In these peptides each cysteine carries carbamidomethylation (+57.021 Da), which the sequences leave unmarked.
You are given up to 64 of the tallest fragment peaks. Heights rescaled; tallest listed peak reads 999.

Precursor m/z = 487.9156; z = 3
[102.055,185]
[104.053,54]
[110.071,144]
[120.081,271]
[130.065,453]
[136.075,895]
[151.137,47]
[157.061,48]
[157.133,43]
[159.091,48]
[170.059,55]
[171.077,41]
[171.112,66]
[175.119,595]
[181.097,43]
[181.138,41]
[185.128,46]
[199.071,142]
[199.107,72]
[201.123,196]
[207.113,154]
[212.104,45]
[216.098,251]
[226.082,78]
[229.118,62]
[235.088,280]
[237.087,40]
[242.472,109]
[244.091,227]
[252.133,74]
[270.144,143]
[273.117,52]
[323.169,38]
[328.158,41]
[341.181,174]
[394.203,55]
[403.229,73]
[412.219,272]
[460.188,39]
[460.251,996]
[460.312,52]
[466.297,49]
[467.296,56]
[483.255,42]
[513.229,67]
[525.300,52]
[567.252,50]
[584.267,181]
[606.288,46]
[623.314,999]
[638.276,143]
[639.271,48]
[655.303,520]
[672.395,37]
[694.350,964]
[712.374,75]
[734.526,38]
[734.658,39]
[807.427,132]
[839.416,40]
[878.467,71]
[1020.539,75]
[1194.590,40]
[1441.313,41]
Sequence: NEPTAAAIAYGLDR
Est. probability: 99%
Molecular formula: C63H100N18O22
Monoisotopic mass: 1460.7260 Da
Share of listed intensity explained: 74%
Cleavages seen: 10 of 13
Neutral mass: 1460.725 Da
Order not shown by the fragments: N1-E2, P3-T4, L12-D13
Fragment matches:
- E immonium, 102.06
- Y immonium, 136.08
- internal-AI-CO, 157.13
- internal-GL, 171.11
- y1+, 175.12
- internal-PT-H2O, 181.10
- internal-AI, 185.13
- internal-PT, 199.11
- internal-LD-CO, 201.12
- a2+, 216.10
- b2-H2O+, 226.08
- internal-LD, 229.12
- b2+, 244.09
- internal-PTA-H2O, 252.13
- internal-PTA, 270.14
- y2-NH3+, 273.12
- internal-PTAA, 341.18
- y3+, 403.23
- internal-PTAAA, 412.22
- y4+, 460.25
- b5+, 513.23
- internal-PTAAAI, 525.30
- b6+, 584.27
- y5-NH3+, 606.29
- y5+, 623.31
- b7-NH3+, 638.28
- b7+, 655.30
- y6+, 694.35
- y7+, 807.43
- b9+, 839.42
- y8+, 878.47
- y10+, 1020.54

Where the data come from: Derived from Homo sapiens. Conditions of this sample: strain: HCA2-hTert; material: primary fibroblasts; genotype: wild type; treatment: heavy SILAC labeling (13C6 Arg, 13C6 Lys); time: 4 days of labeling; medium: SILAC MEM with 15% dialyzed FBS; setting: confluent quiescent culture; fraction: 3. The fragments were produced by HCD.